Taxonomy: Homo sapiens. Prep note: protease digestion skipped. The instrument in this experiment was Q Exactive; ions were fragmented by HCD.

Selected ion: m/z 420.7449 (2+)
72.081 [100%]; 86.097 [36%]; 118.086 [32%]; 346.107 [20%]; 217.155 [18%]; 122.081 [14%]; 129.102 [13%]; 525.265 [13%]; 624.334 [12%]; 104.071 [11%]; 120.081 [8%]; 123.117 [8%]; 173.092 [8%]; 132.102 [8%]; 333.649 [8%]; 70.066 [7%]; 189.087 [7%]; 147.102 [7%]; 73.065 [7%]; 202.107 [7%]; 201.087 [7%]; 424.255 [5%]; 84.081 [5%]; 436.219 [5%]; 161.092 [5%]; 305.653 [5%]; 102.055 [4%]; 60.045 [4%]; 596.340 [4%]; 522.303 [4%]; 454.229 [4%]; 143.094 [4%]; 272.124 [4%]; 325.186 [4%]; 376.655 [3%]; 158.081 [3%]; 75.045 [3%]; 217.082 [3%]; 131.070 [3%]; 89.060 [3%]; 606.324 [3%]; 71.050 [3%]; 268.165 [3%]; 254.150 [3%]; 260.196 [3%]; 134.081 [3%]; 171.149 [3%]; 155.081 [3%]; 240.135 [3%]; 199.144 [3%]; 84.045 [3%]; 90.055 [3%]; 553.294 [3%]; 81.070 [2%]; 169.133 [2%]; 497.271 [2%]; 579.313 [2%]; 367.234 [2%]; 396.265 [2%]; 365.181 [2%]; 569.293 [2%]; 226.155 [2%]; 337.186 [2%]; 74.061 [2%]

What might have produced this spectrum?
* AEGPVAVVV	near certain, 99%

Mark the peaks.
immonium P 70.066, immonium V 72.081, immonium E-18 84.045, immonium E 102.055, y1 118.086, int(GP) 155.081, a2 173.092, y2-18 199.144, b2 201.087, y2 217.155, int(GPV) 254.150, int(PVA) 268.165, int(GPVA) 325.186, int(PVAV) 367.234, b5-18 436.219, b5 454.229, a6 497.271, b6 525.265, a7 596.340, b7-18 606.324, b7 624.334

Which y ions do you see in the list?
y1 and y2.

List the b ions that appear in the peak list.
b2, b5, b6 and b7.

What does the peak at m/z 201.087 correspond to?
The peak at m/z 201.087 belongs to b2, i.e. the first 2 residues (AE), charge 1+.